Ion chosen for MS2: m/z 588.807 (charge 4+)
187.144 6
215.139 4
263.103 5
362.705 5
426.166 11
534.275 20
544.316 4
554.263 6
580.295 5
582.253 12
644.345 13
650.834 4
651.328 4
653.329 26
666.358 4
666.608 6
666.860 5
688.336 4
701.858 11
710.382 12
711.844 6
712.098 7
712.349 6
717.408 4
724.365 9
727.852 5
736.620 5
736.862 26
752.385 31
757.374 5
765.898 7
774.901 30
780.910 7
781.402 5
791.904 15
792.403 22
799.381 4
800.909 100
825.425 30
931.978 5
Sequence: VKFDYVPTDTTPRDRWVEK
Estimated probability: 90%
Modifications: none
Monoisotopic mass: 2351.1910 Da
Share of listed intensity explained: 48%
Backbone bonds with an ion: 6 of 18
Order not shown by the fragments: V1-D4, P7-T8, T10-D14, R15-K19
Ion assignments: 717.41 is y5 | 644.35 is y10++ | 701.86 is y11++ +D | 800.91 is y13++ +PT | 534.28 is y13+++ | 931.98 is y15++ +YV | 653.33 is b5 | 791.90 is y13-H2O++ | 263.10 is int(FD) | 426.17 is int(FDY) | 554.26 is int(KFDY) | 792.40 is y13-H2O++ M+1

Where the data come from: The material is from Homo sapiens. Experimental condition: strain: U2OS; treatment: untreated; time: 0 h; extract: His10-SUMO-2 conjugate purification (denaturing). Enzyme: trypsin. Fragmentation | HCD.